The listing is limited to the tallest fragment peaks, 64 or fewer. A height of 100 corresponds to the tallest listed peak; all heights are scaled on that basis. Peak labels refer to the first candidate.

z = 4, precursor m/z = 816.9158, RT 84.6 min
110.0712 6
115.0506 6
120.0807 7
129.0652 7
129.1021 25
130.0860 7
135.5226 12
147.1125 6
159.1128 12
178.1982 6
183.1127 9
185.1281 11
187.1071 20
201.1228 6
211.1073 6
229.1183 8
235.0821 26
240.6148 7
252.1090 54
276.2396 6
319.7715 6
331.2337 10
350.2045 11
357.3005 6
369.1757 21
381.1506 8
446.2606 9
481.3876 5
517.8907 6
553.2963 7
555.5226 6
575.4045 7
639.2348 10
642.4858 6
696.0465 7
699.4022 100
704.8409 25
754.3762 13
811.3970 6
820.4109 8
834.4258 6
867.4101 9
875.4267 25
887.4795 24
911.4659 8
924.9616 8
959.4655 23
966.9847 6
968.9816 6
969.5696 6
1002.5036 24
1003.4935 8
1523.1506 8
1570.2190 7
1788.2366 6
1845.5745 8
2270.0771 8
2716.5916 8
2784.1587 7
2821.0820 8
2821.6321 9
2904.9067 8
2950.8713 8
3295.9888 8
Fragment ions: y7+ 699.4022, b2+ 252.1090, b2-NH3+ 235.0821, b16++ 875.4267, y1-H2O+ 129.1021, b12++ 704.8409, y10+ 1002.5036, y9+ 887.4795, b18-H2O++ 959.4655, internal PGVD 369.1757, internal VS 187.1071, b13++ 754.3762, internal VS-CO 159.1128, y7++ 350.2045, internal AL 185.1281, b5+ 639.2348, y3+ 331.2337, y4+ 446.2606, b17++ 924.9616, internal VE 229.1183, b3+ 381.1506, y1-NH3+ 130.0860, internal PGVDLA 553.2963, b15++ 811.3970, internal VE-H2O 211.1073, y2-NH3+ 201.1228, y1+ 147.1125, internal GG 115.0506, imm(H) 110.0712
Sequence: NHEEEITALRSQVGGQVSVEVDSTPGVDLAK
Match probability: 0.90
Other candidates: none
Mods: none
Theoretical neutral mass: 3263.6270 Da
Precursor error: +2.2 ppm
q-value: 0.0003
Precursor neutral mass: 3263.634 Da

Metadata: The analysed material came from Mus musculus. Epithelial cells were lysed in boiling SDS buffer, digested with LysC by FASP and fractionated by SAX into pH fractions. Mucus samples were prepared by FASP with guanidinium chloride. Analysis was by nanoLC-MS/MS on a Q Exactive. Experimental condition: fraction: SAX fraction pH 3. Fragment ions were generated by HCD.